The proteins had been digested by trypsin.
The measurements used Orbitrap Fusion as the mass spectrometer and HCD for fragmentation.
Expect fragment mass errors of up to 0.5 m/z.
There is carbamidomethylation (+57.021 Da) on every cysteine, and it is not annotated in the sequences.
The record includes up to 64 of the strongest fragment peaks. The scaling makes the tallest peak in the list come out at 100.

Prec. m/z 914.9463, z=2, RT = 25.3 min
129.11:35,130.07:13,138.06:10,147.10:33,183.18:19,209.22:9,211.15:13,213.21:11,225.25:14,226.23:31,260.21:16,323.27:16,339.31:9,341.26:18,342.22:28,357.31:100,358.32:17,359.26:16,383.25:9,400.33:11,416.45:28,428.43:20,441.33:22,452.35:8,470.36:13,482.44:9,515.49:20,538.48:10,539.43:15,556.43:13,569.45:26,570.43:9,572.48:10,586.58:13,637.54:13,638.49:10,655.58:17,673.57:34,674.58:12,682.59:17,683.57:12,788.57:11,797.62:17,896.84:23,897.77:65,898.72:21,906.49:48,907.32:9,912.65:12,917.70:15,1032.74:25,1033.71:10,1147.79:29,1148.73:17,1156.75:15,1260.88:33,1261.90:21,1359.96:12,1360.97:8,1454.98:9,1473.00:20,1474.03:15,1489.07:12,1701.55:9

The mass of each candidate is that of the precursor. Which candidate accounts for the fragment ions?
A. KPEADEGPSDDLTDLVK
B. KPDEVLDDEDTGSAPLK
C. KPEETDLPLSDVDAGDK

The answer is B, KPDEVLDDEDTGSAPLK.

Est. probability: 99%
Annotation: 129.11 (y(1)-H2O); 147.10 (y(1)); 209.22 (b(2)-NH3); 226.23 (b(2)); 260.21 (y(2)); 323.27 (b(3)-H2O); 339.31 (y(3)-H2O); 341.26 (b(3)); 357.31 (y(3)); 358.32 (y(3) iso1); 428.43 (y(4)); 452.35 (b(4)-H2O); 470.36 (b(4)); 515.49 (y(5)); 569.45 (b(5)); 570.43 (b(5) iso1); 572.48 (y(6)); 655.58 (y(7)-H2O); 673.57 (y(7)); 674.58 (y(7) iso1); 682.59 (b(6)); 788.57 (y(8)); 797.62 (b(7)); 912.65 (b(8)); 917.70 (y(9)); 1032.74 (y(10)); 1033.71 (y(10) iso1); 1147.79 (y(11)); 1148.73 (y(11) iso1); 1156.75 (b(10)); 1260.88 (y(12)); 1261.90 (y(12) iso1); 1359.96 (y(13)); 1360.97 (y(13) iso1); 1473.00 (b(14)); 1474.03 (b(14) iso1); 1489.07 (y(14))